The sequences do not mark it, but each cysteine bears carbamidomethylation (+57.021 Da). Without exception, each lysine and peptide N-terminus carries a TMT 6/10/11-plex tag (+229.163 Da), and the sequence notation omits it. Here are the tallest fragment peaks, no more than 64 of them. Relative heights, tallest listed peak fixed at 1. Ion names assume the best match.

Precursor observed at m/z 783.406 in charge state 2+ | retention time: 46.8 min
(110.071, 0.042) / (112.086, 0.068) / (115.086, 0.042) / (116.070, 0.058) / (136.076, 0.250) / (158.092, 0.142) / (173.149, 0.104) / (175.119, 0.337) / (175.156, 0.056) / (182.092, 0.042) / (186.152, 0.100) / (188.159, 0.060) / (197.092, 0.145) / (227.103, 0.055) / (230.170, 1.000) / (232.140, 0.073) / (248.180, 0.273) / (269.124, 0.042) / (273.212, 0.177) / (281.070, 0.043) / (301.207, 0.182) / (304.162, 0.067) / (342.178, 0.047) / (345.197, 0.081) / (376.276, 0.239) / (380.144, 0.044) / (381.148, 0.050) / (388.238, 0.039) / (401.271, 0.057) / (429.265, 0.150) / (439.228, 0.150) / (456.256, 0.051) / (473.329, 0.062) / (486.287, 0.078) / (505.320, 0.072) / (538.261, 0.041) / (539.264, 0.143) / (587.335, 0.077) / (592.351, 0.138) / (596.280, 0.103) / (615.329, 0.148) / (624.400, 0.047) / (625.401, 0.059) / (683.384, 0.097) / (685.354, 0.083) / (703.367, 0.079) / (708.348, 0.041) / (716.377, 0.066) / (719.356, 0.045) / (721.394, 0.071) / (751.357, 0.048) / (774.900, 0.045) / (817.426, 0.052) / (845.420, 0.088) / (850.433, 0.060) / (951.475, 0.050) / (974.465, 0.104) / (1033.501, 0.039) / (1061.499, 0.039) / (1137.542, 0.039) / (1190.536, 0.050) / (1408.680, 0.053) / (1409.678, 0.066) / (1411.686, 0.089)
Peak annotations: y1 = 376.276 | y2 = 505.320 | y3 = 592.351 | y4 = 721.394 | y5 = 850.433 | y6 = 951.475 | y8 = 1137.542 | b1 = 301.207 | b2 = 429.265 | b3 = 486.287 | b4 = 615.329 | b5 = 716.377 | b6 = 845.420 | b7 = 974.465 | b8 = 1061.499 | b9 = 1190.536 | a1 = 273.212 | a2 = 401.271 | a4 = 587.335 | a6 = 817.426 | a8 = 1033.501 | p-NH3(2+) = 774.900 | intact tag = 230.170
Peptide: AQGETEESEK
Match confidence: 99%
Mods: only the fixed ones; Explained intensity: 46%; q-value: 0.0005; Taxon: Homo sapiens; Precursor neutral mass: 1564.797 Da; Stretches of unproven order: none

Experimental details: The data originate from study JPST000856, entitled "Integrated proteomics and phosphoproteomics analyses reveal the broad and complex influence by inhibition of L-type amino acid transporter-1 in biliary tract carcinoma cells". Organism of origin: Homo sapiens. The enzyme used for digestion was trypsin. Run on Q Exactive.